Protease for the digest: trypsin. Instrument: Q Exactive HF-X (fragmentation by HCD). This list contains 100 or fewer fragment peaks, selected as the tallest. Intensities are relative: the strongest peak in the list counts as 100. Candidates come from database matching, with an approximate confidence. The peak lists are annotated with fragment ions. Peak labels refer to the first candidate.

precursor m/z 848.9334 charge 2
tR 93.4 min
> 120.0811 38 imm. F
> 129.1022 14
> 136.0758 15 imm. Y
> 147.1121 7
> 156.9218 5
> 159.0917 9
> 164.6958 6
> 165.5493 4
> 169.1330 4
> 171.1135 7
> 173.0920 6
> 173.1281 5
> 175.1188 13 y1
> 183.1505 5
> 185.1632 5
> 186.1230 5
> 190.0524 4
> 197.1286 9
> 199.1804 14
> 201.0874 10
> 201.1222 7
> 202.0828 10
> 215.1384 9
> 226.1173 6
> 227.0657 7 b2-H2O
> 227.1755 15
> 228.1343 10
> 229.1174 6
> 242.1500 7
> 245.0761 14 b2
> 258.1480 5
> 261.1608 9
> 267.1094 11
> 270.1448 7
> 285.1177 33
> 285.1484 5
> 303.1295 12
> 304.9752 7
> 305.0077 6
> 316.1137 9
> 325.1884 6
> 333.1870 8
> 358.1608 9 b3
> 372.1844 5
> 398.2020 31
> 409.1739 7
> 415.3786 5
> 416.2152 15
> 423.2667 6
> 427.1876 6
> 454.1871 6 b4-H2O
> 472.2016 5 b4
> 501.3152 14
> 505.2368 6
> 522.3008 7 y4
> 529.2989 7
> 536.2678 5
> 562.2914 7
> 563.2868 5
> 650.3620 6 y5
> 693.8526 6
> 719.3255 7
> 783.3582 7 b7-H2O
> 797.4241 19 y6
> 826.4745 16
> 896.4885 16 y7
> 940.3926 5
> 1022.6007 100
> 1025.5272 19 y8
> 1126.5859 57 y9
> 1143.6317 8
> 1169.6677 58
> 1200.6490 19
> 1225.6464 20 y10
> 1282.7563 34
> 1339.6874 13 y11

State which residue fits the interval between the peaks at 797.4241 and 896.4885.
Subtraction gives 99.0644, which matches the residue mass of valine (V) (99.0684).

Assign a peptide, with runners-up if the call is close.
EDLNVTEVFQYLAR (near certain)

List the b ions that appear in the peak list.
b2, b3 and b4.

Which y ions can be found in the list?
y1, y4, y5, y6, y7, y8, y9, y10 and y11.